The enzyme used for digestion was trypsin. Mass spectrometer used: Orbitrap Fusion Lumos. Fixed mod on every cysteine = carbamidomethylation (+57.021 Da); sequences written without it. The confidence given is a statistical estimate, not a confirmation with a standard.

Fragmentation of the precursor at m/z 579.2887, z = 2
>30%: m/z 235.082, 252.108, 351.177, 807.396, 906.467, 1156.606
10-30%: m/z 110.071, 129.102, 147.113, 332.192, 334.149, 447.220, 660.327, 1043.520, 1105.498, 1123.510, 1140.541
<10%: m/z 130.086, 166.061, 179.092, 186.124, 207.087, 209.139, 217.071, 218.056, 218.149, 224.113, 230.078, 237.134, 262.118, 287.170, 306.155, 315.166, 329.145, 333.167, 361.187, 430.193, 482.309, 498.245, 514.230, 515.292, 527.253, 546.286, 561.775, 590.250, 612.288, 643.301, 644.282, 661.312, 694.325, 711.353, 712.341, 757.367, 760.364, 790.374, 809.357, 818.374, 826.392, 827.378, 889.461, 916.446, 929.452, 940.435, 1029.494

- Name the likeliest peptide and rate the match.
  1) NHVFNVDNAK	0.99

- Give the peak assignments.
  b(2) = 252.108 | y(7) = 807.396 | y(8) = 906.467 | b(2)-NH3 = 235.082 | b(3) = 351.177 | y(9) = 1043.520 | y(3) = 332.192 | y(1) = 147.113 | imm(H) = 110.071 | y(1)-H2O = 129.102 | y(6) = 660.327 | b(3)-NH3 = 334.149 | y(4) = 447.220 | y(2) = 218.149 | y(1)-NH3 = 130.086 | b(5) = 612.288 | a(2) = 224.113 | b(7) = 826.392 | y(5) = 546.286 | y(4)-NH3 = 430.193 | y(3)-NH3 = 315.166 | y(7)-NH3 = 790.374 | int VFN = 361.187 | int HV-CO = 209.139 | b(3)-H2O = 333.167 | int HV = 237.134 | int FN = 262.118 | b(4) = 498.245 | y(6)-NH3 = 643.301 | b(6) = 711.353 | b(6)-NH3 = 694.325 | b(8) = 940.435 | int NVD = 329.145 | b(7)-NH3 = 809.357 | int DN = 230.078

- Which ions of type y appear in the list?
  y1, y2, y3, y4, y5, y6, y7, y8 and y9.